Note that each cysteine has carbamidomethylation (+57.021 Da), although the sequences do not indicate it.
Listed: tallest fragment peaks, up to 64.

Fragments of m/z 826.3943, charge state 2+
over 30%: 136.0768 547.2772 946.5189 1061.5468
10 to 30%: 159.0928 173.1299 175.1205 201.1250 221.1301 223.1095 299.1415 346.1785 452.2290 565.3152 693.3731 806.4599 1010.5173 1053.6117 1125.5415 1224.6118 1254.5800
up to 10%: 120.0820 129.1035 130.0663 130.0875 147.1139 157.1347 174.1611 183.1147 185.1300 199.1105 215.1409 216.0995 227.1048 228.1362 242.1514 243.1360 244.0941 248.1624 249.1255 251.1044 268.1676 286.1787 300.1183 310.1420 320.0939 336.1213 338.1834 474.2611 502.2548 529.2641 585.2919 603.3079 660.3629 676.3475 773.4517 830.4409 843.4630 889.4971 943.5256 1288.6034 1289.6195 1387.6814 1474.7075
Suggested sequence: LSYYDGM[+15.9949]IQLNYR
ID confidence: firm
Also possible: -
PTMs: oxidation on M7
Share of listed intensity explained: 58%
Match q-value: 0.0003
Source protein: Cation-independent mannose-6-phosphate receptor (IGF2R, P11717)
Position in protein: 698-710
Protein's organism: Homo sapiens
Neutral mass: 1650.774 Da
What each peak is:
* 175.1205 = y1
* 338.1834 = y2
* 452.2290 = y3
* 565.3152 = y4
* 693.3731 = y5
* 806.4599 = y6
* 1010.5173 = y8
* 1125.5415 = y9
* 1288.6034 = y10
* 201.1250 = b2
* 676.3475 = y5-17
* 889.4971 = y7-64
* 946.5189 = y8-64
* 1061.5468 = y9-64
* 1224.6118 = y10-64
* 1387.6814 = y11-64
* 1474.7075 = y12-64
* 183.1147 = b2-18
* 346.1785 = b3-18
* 173.1299 = a2
* 320.0939 = internal DGM[+15.9949]
* 336.1213 = internal YDG
* 136.0768 = immonium Y

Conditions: The origin of the sample is Homo sapiens. Conditions of this sample: strain: Jurkat clone E6-1; material: cells; medium: RPMI-1640 with 10% FBS. Protease for the digest: trypsin. Source instrument: Q Exactive. Fragment m/z values are singly charged equivalents where a charge could be assigned, and as recorded otherwise.